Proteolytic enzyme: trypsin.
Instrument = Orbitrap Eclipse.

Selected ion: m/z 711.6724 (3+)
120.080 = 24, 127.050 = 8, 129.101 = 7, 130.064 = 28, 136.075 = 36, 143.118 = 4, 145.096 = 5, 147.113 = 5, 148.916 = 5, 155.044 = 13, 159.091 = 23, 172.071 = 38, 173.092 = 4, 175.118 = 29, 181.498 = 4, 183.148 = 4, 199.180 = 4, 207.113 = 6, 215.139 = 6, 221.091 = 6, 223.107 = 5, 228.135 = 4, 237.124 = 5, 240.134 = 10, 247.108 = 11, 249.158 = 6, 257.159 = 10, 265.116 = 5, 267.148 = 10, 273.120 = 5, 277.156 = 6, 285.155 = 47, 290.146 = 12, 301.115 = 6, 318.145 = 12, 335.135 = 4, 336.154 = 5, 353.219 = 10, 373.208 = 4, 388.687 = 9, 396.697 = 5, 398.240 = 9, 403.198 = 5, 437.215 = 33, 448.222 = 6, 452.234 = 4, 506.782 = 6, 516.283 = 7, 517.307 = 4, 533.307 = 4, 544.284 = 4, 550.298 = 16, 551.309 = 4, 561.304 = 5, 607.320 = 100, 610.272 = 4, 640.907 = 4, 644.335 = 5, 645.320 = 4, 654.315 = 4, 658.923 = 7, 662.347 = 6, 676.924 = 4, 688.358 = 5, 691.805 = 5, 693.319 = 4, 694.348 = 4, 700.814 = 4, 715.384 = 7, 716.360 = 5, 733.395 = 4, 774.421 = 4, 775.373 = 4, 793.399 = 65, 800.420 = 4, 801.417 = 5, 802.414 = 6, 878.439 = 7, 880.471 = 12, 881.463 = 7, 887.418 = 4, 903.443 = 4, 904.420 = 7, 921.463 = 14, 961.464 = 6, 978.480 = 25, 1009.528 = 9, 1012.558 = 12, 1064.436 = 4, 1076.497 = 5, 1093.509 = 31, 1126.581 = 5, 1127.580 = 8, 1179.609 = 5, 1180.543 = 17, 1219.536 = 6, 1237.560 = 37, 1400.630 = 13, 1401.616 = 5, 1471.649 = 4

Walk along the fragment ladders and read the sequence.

The precursor appears at m/z 711.6724 with charge 3+; its neutral mass is 2131.995 Da.

In the y series, reading runs from the C-terminus and begins at water plus a proton (19.018):
y1 175.118: +156.100 = R
y2 290.146: +115.028 = D
y3 437.215: +147.069 = F
y4 550.298: +113.083 = L/I
y5 607.320: +57.022 = G
y6 793.399: +186.079 = W
y7 921.463: +128.064 = Q
y8 978.480: +57.017 = G
y9 1093.509: +115.029 = a gap consistent with D
y10 1180.543: +87.034 = S
y11 1237.560: +57.017 = G
y12 1400.630: +163.070 = Y
y13 1471.649: +71.019 = A
Beyond the last y ion, up to the whole peptide (MH+): 661.35 = an unread stretch

b series read N-terminus first; origin at a proton (1.007):
b2 172.071: +171.064 = a mass that would fit G + N
b3 285.155: +113.084 = L/I
b4 398.240: +113.085 = L/I
b5 561.304: +163.064 = Y
b6 662.347: +101.043 = T
b7 733.395: +71.048 = A

Putting the steps together: [gap 171.064]LLYTAYGS[gap 115.029]GQWGLFDR. This is not a full sequence. Read L as L or I.

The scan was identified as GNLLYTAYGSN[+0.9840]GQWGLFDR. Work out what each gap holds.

Gap 171.064 -> GN (171.064)
Gap 115.029 -> N[+0.9840] (115.027)
Its calculated mass is 2131.996 Da, and the precursor gives 2131.995.

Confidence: confident
Annotation:
607.320,y5
793.399,y6
285.155,b3
172.071,b2
1237.560,y11
136.075,imm(Y)
437.215,y3
1093.509,y9
175.118,y1
978.480,y8
120.080,imm(F)
159.091,imm(W)
1180.543,y10
550.298,y4
921.463,y7
1400.630,y12
155.044,b2-NH3
318.145,internal YTA-H2O
290.146,y2
247.108,internal YT-H2O
257.159,a3
267.148,b3-H2O
398.240,b4
388.687,y6-NH3 2+
878.439,b8-H2O
715.384,b7-H2O
249.158,internal LY-CO
662.347,b6
301.115,internal N[+0.9840]GQ
221.091,internal YG
277.156,internal LY
561.304,b5
691.805,y12-H2O 2+
336.154,internal YTA
716.360,b7-NH3
273.120,y2-NH3
265.116,internal YT
644.335,b6-H2O
145.096,internal TA-CO
237.124,internal YT-CO
1471.649,y13
700.814,y12 2+
533.307,a5
903.443,y7-H2O
610.272,y11-H2O 2+
173.092,internal TA
645.320,b6-NH3
228.135,internal NL
733.395,b7